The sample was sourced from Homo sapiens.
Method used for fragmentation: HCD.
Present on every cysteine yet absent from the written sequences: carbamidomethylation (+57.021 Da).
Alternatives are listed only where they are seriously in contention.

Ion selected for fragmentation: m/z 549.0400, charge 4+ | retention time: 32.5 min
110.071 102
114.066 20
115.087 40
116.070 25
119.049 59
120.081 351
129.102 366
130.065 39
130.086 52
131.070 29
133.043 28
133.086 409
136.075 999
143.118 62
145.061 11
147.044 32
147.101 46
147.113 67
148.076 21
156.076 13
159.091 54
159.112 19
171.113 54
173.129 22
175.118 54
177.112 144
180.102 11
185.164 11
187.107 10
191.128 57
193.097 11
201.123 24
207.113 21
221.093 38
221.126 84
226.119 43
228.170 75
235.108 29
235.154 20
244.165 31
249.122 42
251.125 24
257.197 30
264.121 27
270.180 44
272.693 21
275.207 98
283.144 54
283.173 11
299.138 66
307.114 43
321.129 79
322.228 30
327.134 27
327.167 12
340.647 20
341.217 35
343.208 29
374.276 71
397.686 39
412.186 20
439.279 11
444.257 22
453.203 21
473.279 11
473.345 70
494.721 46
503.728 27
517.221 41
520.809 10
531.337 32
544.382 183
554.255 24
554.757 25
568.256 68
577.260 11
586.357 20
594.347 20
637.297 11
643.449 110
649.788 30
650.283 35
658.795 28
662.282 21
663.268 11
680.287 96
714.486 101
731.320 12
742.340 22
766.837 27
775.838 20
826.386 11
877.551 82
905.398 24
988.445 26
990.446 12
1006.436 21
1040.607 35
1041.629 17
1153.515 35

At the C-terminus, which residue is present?
Lysine (K).

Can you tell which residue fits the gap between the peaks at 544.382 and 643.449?
Measured gap 99.067 versus residue mass 99.068: a match to valine (V).

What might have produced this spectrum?
1. YGSKEDPQTFYYAVAVVKK (confidence 0.90)

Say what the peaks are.
ion	m/z
y1	147.113
y2	275.207
y3	374.276
y4	473.345
y5	544.382
y5²⁺	272.693
y6	643.449
y6²⁺	322.228
y7	714.486
y8	877.551
y8²⁺	439.279
y9	1040.607
y9²⁺	520.809
y10²⁺	594.347
b2	221.093
b6	680.287
b6²⁺	340.647
b8	905.398
b8²⁺	453.203
b9²⁺	503.728
b10	1153.515
b10²⁺	577.260
b11²⁺	658.795
b13²⁺	775.838
y1-H2O	129.102
y1-NH3	130.086
y2-H2O	257.197
b6-H2O	662.282
b9-H2O	988.445
b9-H2O²⁺	494.721
b10-H2O²⁺	568.256
b11-H2O²⁺	649.788
b11-NH3²⁺	650.283
b12-H2O²⁺	731.320
b13-H2O²⁺	766.837
a2	193.097
int AV-CO	143.118
int GS	145.061
int AV	171.113
int YA-CO	207.113
int TF-CO	221.126
int PQ	226.119
int VK	228.170
int YA	235.108
int TF	249.122
int VAV	270.180
int YY-CO	299.138
int YY	327.134
int PQT	327.167
int AVAV	341.217
int TFY	412.186
int PQTFY	637.297
immonium F	120.081
immonium Y	136.075

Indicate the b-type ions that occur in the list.
b2, b6, b8, b9, b10, b11 and b13.

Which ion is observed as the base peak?
At m/z 136.075 the ion is immonium Y, which denotes the immonium ion of tyrosine.

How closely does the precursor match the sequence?
Compared with the calculated m/z (549.0361), the error amounts to +7.1 ppm.

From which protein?
Serotransferrin (TF, P02787), residues 104 to 122.